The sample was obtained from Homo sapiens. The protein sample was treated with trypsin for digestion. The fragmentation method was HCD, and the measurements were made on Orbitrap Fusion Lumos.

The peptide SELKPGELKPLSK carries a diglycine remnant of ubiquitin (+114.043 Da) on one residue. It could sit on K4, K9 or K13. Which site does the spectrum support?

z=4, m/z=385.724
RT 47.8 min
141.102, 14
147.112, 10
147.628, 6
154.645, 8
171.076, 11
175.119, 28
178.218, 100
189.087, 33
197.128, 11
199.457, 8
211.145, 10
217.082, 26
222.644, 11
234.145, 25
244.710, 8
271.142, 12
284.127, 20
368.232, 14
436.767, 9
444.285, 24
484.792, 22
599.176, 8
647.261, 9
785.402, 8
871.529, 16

Evidence: y9++ at 484.792 and y8 at 871.529. Fits K4. Does not fit K9. Localization to K4 is in line with y2 at 234.145, y4 at 444.285 and y9++ at 484.792; localization to K13 is not. Modified at K4: SELK[+114.0429]PGELKPLSK.

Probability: 0.98
Annotated peaks: 147.112 y1 | 189.087 a2 | 217.082 b2 | 222.644 y4++ | 234.145 y2 | 444.285 y4 | 484.792 y9++ | 871.529 y8